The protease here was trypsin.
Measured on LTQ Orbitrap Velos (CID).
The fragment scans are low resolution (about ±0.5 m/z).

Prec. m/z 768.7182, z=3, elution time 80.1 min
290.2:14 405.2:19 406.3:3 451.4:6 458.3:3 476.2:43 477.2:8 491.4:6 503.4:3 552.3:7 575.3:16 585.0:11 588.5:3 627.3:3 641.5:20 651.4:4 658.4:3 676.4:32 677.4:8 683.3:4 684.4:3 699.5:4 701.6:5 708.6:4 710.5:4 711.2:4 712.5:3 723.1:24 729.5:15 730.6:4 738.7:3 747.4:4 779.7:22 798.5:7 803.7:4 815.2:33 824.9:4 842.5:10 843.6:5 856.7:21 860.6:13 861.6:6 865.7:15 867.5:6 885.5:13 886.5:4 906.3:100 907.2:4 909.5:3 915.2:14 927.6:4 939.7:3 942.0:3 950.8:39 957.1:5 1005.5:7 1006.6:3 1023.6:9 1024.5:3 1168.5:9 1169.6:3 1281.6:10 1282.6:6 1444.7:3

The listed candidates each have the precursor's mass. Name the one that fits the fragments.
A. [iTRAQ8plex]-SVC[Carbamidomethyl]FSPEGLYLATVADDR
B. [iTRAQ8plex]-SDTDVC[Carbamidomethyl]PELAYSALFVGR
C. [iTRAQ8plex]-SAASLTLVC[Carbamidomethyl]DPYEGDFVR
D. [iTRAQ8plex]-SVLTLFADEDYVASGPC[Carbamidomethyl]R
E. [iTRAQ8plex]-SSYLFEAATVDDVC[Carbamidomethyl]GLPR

A: [iTRAQ8plex]-SVC[Carbamidomethyl]FSPEGLYLATVADDR.

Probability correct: 99%
Fragment assignments: [(290.2, "y2"), (405.2, "y3"), (406.3, "y3 isotope"), (458.3, "y4-H2O"), (476.2, "y4"), (477.2, "y4 isotope"), (491.4, "b2"), (575.3, "y5"), (585.0, "b8 2+"), (588.5, "y11-H2O 2+"), (641.5, "b9 2+"), (651.4, "b3"), (658.4, "y6-H2O"), (676.4, "y6"), (677.4, "y6 isotope"), (710.5, "y13 2+"), (723.1, "b10 2+"), (729.5, "y7-H2O"), (730.6, "y7-H2O isotope"), (747.4, "y7"), (779.7, "b11 2+"), (798.5, "b4"), (815.2, "b12 2+"), (842.5, "y8-H2O"), (856.7, "b13-H2O 2+"), (860.6, "y8"), (861.6, "y8 isotope"), (865.7, "b13 2+"), (867.5, "b5-H2O"), (885.5, "b5"), (886.5, "b5 isotope"), (906.3, "b14-H2O 2+"), (915.2, "b14 2+"), (950.8, "b15 2+"), (957.1, "y17 2+"), (1005.5, "y9-H2O"), (1006.6, "y9-H2O isotope"), (1023.6, "y9"), (1024.5, "y9 isotope"), (1168.5, "b8"), (1169.6, "b8 isotope"), (1281.6, "b9"), (1282.6, "b9 isotope"), (1444.7, "b10")]